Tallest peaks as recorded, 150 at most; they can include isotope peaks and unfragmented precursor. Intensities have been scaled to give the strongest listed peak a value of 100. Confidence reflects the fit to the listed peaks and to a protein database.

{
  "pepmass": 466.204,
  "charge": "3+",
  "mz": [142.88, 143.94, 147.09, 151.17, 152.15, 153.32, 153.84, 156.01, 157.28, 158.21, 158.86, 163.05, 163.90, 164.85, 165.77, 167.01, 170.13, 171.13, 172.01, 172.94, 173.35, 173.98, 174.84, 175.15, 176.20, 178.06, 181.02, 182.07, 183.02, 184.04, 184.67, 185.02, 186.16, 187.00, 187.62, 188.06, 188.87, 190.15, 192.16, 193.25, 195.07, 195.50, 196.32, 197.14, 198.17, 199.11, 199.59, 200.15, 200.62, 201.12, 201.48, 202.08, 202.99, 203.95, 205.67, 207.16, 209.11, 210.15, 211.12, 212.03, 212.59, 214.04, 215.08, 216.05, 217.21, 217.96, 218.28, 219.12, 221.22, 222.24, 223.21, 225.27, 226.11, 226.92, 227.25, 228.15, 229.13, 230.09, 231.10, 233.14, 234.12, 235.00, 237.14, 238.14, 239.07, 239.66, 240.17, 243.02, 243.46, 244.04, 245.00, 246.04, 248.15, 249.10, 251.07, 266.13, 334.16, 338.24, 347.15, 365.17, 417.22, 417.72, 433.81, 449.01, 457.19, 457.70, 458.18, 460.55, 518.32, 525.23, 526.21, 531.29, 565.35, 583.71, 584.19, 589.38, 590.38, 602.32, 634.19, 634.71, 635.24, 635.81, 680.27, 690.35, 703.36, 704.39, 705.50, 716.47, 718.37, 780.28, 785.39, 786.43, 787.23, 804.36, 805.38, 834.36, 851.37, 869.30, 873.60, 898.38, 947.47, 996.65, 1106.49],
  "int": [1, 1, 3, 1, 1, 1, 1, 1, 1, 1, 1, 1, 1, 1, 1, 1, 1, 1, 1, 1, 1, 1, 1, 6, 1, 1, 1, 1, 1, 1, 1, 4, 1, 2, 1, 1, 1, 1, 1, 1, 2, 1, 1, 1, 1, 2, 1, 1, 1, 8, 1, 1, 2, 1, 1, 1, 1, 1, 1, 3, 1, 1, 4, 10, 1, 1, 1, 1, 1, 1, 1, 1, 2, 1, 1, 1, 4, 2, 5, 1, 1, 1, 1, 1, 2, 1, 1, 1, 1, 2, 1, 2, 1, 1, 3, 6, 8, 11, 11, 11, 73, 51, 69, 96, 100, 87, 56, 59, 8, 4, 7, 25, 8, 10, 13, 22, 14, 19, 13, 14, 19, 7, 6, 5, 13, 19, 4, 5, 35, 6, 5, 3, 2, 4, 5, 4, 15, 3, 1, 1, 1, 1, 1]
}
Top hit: KDDDDKDENFR [low, 40%]; DDDDKDENFRK [very low, 20%]; anything else [low, 40%]
Another sequence also explains some of the peaks.
Observed mass: 1395.590 Da
Fragment assignments (best match):
- 175.15: y1
- 565.35: y4
- 680.27: y5
- 347.15: y8^3+
- 635.24: y10^2+
- 589.38: b5
- 226.11: b2-H2O
- 457.19: b4-NH3
- 216.05: a2
- 460.55: precursor-H2O^3+

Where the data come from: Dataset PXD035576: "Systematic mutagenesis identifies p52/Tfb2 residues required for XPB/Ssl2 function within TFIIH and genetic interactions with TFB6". This sample is of Saccharomyces cerevisiae origin. Sample details: material: Rad3-protein A immunoprecipitate (TFIIH) from whole-cell extract; medium: CSM minus leucine; extract: IgG pull-down, TEV elution, trypsin digest. Proteins were subjected to digestion with trypsin. Mass spectrometer used: Orbitrap Eclipse. MS2 resolution: low (0.5 m/z tolerance).